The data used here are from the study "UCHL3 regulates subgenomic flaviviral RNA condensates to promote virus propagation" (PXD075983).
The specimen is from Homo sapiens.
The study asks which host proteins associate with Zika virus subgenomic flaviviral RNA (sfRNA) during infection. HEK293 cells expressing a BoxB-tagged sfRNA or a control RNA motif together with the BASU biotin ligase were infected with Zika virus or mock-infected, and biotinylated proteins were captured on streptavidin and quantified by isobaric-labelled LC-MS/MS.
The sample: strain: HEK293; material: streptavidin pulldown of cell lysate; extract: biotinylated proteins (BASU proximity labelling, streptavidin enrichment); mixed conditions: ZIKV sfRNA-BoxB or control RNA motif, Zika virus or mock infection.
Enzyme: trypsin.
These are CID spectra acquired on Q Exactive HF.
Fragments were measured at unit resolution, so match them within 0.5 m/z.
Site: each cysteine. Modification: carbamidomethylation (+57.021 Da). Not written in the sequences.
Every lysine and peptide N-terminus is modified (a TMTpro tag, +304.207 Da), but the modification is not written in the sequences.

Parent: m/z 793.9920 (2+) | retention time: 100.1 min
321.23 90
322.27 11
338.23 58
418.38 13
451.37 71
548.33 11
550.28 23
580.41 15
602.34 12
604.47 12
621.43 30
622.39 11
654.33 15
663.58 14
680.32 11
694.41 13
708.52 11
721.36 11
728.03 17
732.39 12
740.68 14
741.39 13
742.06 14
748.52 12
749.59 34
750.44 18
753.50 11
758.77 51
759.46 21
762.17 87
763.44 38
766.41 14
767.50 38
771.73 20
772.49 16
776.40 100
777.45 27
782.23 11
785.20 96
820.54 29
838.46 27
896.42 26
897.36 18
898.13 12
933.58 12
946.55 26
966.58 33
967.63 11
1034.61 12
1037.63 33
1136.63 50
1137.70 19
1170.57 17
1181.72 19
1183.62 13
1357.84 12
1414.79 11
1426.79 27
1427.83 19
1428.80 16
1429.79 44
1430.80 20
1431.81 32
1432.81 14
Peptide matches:
* TFTLAQAVK: 99%
Mods: only the fixed ones
Monoisotopic mass: 1585.9689 Da
Precursor error: +0.4 ppm
Intensity explained: 35%
Protein match: Probable helicase with zinc finger domain (HELZ, P42694)
Species: Homo sapiens
Precursor neutral mass: 1585.969 Da
Order taken from the database: none
Peak identities: 451.37 y(1) | 550.28 y(2) | 621.43 y(3) | 749.59 y(4) | 933.58 y(6) | 1034.61 y(7) | 1181.72 y(8) | 654.33 b(3) | 767.50 b(4) | 838.46 b(5) | 966.58 b(6) | 1037.63 b(7) | 1136.63 b(8) | 820.54 y(5) or b(5)-H2O | 785.20 precursor-H2O++ | 622.39 y(3) M+1 | 750.44 y(4) M+1 | 967.63 b(6) M+1 | 1137.70 b(8) M+1